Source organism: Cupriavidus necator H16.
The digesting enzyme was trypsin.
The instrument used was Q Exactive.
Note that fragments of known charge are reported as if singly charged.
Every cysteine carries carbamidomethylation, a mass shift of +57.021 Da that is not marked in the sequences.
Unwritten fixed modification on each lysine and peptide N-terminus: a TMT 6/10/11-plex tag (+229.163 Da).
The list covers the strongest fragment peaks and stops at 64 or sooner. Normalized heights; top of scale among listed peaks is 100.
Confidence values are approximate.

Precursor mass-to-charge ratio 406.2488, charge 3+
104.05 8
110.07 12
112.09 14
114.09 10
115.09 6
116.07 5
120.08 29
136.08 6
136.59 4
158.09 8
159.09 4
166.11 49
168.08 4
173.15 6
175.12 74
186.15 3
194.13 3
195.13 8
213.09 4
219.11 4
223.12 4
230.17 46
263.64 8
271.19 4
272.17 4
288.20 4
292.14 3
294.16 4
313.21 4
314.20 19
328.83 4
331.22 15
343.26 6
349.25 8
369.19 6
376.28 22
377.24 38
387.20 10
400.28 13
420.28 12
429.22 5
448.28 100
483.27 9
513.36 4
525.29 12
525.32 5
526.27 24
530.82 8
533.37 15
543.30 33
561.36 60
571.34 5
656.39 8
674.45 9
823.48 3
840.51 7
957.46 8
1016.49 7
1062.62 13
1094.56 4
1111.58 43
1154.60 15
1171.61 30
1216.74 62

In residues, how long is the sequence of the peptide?
Number of residues: 8.

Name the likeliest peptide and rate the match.
FALLPDRR
ID confidence: 99%

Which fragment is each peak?
mz,ion
448.28,b2
175.12,y1
1216.74,parent
561.36,b3
166.11,y2++
230.17,whole tag
377.24,b1
543.30,y4
120.08,immonium F
526.27,y4-NH3
314.20,y2-NH3
331.22,y2
533.37,a3
112.09,immonium R-NH3
420.28,a2
525.29,y4-H2O
674.45,b4
349.25,a1
263.64,y4-NH3++
158.09,y1-NH3
656.39,y5
840.51,y7
369.19,PDR internal
429.22,y3-NH3
313.21,y2-H2O
213.09,PD internal
823.48,y7-NH3

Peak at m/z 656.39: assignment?
At m/z 656.39 the ion is y5, which denotes the last 5 residues (LPDRR), charge 1+.